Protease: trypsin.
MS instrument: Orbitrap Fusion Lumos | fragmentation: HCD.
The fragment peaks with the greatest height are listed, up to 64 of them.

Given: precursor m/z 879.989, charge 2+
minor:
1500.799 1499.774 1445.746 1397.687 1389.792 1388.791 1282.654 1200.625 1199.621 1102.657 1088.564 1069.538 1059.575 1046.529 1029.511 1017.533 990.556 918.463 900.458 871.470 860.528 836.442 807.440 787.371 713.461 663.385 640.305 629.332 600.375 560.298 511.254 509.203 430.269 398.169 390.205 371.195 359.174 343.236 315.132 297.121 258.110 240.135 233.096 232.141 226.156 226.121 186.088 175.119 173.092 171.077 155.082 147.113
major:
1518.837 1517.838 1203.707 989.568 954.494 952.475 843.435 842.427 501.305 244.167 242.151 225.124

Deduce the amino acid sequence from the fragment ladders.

The precursor is at m/z 879.989, its charge is 2+, and its neutral mass is 1757.963 Da.

y ladder from the C-terminus, baseline water + proton = 19.018:
y1 147.113: +128.095 = K
y2 244.167: +97.054 = P
y3 343.236: +99.069 = V
y4 430.269: +87.033 = S
y5 501.305: +71.036 = A
y6 600.375: +99.070 = V
y7 713.461: +113.086 = L/I
y8 860.528: +147.067 = F
y9 989.568: +129.040 = E
y10 1102.657: +113.089 = L/I
y11 1203.707: +101.050 = T
y13 1388.791: +185.084 = possibly A + N, or G + Q
y14 1517.838: +129.047 = E
From the last y ion up to MH+: 241.13 = possibly L/I + Q

The b ladder begins at 1.007 (a proton) and is read from the N-terminus:
b2 242.151: +241.144 = possibly L/I + Q
b3 371.195: +129.044 = E
b(n) 1046.529: +675.334 = a gap (residues unknown)

The steps fix [241.144]E[185.084]TLEFLVASVPK, where a mass stands for residues that they leave open. Read L as L or I.

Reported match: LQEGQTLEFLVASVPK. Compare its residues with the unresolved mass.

LQ weighs 241.143, for the gap of 241.144.
GQ weighs 185.080, for the gap of 185.084.
The peptide's calculated mass is 1757.956 Da.

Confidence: 99%
Peak labels: y1 (147.113), y2 (244.167), y3 (343.236), y4 (430.269), y5 (501.305), y6 (600.375), y7 (713.461), y8 (860.528), y9 (989.568), y10 (1102.657), y11 (1203.707), y13 (1388.791), y14 (1517.838), b2 (242.151), b3 (371.195), b9 (1046.529), y2-18 (226.156), y14-17 (1500.799), b2-17 (225.124), parent-17(2+) (871.470), int GQ (186.088), int QE (258.110), int QEG-18 (297.121), int QEG (315.132), int LEF (390.205), y13 13C (1389.792), y14 13C (1518.837)